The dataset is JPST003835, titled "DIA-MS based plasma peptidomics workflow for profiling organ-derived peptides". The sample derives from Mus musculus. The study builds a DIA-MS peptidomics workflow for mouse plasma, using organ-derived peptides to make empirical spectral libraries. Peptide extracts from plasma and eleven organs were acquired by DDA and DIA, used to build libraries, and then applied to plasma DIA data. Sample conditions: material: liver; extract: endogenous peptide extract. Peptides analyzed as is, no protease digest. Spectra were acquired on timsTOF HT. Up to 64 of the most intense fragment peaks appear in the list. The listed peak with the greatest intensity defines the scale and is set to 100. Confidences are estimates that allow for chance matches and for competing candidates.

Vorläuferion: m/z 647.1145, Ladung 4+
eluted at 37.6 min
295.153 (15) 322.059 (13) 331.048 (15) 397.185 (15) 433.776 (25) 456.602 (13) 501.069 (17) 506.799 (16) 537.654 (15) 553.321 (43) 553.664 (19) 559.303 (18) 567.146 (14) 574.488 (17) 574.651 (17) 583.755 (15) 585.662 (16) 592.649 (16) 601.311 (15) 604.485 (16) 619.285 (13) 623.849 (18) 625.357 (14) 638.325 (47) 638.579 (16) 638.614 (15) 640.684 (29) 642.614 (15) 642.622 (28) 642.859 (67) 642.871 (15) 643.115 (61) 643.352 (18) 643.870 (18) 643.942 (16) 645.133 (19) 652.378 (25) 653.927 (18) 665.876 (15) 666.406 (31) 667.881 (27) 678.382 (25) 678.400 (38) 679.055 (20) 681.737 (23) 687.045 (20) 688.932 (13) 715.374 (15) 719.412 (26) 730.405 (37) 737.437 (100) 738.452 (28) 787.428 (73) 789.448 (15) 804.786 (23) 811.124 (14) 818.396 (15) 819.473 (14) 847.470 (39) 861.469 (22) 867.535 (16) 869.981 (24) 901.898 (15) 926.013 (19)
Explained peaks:
ion	m/z
y2-NH3+	295.153
y11+++	456.602
y4+	553.321
b17+++	640.684
precursor-H2O++++	642.614
precursor-NH3++++	642.859
precursor-NH3++++ isotope	643.115
y5+	666.406
b18+++	678.382
b13++	730.405
y6+	737.437
b14++	787.428
ID: AFGRLSTSIRELQNFKALLQHR
Chance of being right: 0.90
PTMs: none
Elemental formula: C115H189N37O31
Precursor mass error: -2.4 ppm
Matched intensity: 34%
Backbone bonds with an ion: 6 of 21
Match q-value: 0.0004
Taxon: Mus musculus
Stretches of unproven order: A1-E11, L12-Q13, F15-K16, L19-R22